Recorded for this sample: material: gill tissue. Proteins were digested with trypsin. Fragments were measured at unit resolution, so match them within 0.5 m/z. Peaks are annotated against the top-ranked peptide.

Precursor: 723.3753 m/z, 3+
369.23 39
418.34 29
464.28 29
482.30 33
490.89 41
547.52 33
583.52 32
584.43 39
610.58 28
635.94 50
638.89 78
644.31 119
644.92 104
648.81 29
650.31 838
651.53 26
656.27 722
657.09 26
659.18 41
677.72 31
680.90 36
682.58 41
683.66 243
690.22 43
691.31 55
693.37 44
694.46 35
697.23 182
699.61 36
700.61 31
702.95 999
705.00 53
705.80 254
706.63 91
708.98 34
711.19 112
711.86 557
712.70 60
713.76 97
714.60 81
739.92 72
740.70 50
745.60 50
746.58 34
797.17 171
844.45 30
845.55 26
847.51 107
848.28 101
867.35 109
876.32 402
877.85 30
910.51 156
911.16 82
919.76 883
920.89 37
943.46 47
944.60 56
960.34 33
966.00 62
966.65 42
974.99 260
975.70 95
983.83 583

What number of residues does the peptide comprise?
A total of 20 residues.

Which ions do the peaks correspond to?
y7 867.35
y12++ 683.66
y13++ +L 739.92
y14++ +N 797.17
y15++ +T 847.51
y16++ +G 876.32
y17++ +S 919.76
y18++ +Q 983.83
y18+++ 656.27
b4 418.34
b7 +GTN 690.22
y17-H2O++ 910.51

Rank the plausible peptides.
TTQSGTNLNSAIIQHENALR - confident

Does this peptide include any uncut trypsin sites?
No site was missed.